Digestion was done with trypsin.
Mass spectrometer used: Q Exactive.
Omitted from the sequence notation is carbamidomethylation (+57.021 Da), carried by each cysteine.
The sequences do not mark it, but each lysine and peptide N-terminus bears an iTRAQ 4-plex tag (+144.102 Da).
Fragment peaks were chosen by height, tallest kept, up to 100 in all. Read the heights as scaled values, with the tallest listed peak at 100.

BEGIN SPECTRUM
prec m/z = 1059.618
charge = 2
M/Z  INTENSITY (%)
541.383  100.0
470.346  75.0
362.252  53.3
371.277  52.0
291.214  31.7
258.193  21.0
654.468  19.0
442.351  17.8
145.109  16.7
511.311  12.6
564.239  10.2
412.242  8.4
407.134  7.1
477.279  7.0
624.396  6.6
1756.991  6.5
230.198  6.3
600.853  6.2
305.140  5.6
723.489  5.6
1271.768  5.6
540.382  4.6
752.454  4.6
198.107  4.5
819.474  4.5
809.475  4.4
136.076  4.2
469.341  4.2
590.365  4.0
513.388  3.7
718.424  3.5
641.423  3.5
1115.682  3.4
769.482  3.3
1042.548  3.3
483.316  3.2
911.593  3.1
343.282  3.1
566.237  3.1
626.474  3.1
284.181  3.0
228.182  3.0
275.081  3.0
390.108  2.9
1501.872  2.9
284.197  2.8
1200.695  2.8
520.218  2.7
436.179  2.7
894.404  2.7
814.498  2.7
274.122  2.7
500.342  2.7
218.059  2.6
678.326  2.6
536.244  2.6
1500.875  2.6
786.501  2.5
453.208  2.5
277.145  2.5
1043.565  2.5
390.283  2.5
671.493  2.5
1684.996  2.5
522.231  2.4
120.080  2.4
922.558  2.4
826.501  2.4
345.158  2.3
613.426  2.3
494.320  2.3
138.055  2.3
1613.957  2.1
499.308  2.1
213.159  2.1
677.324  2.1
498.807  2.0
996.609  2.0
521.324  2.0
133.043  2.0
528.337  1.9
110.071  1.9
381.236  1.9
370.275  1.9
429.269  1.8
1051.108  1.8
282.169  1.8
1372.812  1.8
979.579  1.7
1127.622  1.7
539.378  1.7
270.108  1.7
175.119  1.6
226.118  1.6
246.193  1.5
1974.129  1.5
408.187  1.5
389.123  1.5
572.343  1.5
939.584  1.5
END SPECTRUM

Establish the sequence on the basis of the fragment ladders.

A neutral mass of 2117.221 Da follows from the precursor at m/z 1059.618 with charge 2+.

Series: y; read from: C-terminus; start: water plus a proton (19.018):
y1 291.214: +272.196 = K(+144.10)
y2 362.252: +71.038 = A
y3 477.279: +115.027 = D
y4 590.365: +113.086 = L/I
y ion 718.424: +128.059 = a gap that fits Q, or A + G (order open)
y ion 819.474: +101.050 = T
Step from the final y ion to the whole peptide (MH+): 1298.75 = a gap of unknown composition

b fragments, read from the N-terminus, starting with one proton (1.007):
b2 429.269: +428.262 = a gap that fits Q + R, after taking off the terminal +144.10 (order open)
b3 528.337: +99.068 = V
b4 641.423: +113.086 = L/I
b5 769.482: +128.059 = Q
b6 826.501: +57.019 = G
b7 939.584: +113.083 = L/I
b8 996.609: +57.025 = G
b10 1200.695: +204.086 = a gap that fits F + G (order open)
b ion 1756.991: +556.296 = a gap of unknown composition
Mass difference, last b ion to MH+ minus H2O: 343.23 = a gap that fits A + K(+144.10) (order open)

b 1200.695 plus y 819.474 differs from the neutral mass plus two protons by 99.07 = V

That gives <428.262>VLQGLG<204.086>VT<128.059>LDAK; these steps do not settle the rest. Each L may be isoleucine.

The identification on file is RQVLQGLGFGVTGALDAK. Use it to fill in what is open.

[iTRAQ4plex]-RQ accounts for the 428.262 gap (calc. 428.262).
FG accounts for the 204.086 gap (calc. 204.090).
GA accounts for the 128.059 gap (calc. 128.059).
Total: 2117.220 Da calculated, 2117.221 Da from the precursor.

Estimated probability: 0.98
Assigned peaks:
362.25	y2
291.21	y1
145.11	cleaved tag
511.31	b3-NH3
412.24	b2-NH3
477.28	y3
624.40	b4-NH3
1756.99	b16
600.85	b10++
752.45	b5-NH3
819.47	y7
809.48	b6-NH3
590.37	y4
718.42	y6
641.42	b4
769.48	b5
911.59	a7
1200.70	b10
500.34	a3
120.08	imm. F
922.56	b7-NH3
826.50	b6
613.43	a4
996.61	b8
528.34	b3
429.27	b2
1051.11	precursor-NH3++
979.58	b8-NH3
572.34	b9++
939.58	b7